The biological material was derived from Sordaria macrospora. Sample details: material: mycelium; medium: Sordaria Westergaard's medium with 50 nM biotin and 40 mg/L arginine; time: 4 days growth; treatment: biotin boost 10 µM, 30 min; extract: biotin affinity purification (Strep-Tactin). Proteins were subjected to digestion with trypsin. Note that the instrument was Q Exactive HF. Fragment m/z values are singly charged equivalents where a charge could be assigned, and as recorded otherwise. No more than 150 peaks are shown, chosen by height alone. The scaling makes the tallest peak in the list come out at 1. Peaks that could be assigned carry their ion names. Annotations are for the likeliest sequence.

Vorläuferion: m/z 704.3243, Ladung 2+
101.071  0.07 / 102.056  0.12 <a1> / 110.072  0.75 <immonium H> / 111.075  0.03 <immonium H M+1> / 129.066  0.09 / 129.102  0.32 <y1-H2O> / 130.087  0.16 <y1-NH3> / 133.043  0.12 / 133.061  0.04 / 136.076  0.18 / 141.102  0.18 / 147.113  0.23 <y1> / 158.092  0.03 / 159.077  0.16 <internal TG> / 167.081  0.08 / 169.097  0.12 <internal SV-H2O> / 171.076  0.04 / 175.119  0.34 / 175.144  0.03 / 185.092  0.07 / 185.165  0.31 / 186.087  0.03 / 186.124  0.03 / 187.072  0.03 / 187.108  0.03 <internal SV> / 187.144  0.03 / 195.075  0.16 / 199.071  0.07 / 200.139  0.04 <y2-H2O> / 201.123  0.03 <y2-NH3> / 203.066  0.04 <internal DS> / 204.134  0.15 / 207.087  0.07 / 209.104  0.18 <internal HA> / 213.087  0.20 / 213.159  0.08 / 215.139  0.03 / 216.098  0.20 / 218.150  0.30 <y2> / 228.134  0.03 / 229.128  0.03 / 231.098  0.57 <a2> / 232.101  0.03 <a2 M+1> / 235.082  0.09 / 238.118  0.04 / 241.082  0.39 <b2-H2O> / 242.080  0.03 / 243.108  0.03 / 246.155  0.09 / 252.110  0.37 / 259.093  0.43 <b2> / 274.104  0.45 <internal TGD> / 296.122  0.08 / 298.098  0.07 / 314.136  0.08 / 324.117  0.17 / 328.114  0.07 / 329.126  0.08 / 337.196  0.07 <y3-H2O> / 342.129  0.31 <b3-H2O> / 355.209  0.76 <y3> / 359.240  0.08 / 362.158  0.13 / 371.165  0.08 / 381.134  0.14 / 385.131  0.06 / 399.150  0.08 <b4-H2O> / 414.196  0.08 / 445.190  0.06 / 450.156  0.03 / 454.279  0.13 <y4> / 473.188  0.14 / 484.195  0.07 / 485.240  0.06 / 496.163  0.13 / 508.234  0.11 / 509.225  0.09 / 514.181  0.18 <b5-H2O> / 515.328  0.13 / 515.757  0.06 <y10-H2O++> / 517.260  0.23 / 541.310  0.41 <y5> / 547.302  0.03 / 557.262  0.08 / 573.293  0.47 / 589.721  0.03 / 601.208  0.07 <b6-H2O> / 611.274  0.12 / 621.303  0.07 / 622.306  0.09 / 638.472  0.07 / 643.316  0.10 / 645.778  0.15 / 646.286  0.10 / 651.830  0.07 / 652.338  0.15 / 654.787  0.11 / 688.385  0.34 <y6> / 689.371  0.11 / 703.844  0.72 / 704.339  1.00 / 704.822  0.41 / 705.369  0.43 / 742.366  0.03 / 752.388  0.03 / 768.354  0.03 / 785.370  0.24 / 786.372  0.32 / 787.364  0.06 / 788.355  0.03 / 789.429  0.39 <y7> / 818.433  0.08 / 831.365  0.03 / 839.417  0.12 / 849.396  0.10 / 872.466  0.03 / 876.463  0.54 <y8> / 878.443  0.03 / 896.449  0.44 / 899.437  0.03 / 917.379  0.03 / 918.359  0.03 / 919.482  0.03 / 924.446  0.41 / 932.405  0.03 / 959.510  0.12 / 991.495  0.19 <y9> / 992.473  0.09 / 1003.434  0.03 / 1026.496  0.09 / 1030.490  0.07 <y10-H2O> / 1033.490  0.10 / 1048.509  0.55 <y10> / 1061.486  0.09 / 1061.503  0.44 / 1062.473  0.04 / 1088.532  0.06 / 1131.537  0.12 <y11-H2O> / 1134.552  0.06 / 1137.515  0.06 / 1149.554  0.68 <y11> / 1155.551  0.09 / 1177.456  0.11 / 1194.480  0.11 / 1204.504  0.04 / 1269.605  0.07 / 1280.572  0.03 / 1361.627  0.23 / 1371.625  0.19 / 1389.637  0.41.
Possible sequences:
  EETGDSTFSVHAK	99%
Modifications: none | Formula: C59H90N16O24 | Calculated mass: 1406.6314 Da | Mass error: +1.9 ppm | Cleavages seen: 11 of 12 | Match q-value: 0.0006 | Protein: Protein transport protein SEC31 (SMACR_06728, A0A8S8ZL78) | Protein's organism: Sordaria macrospora | Precursor neutral mass: 1406.634 Da | Order not shown by the fragments: none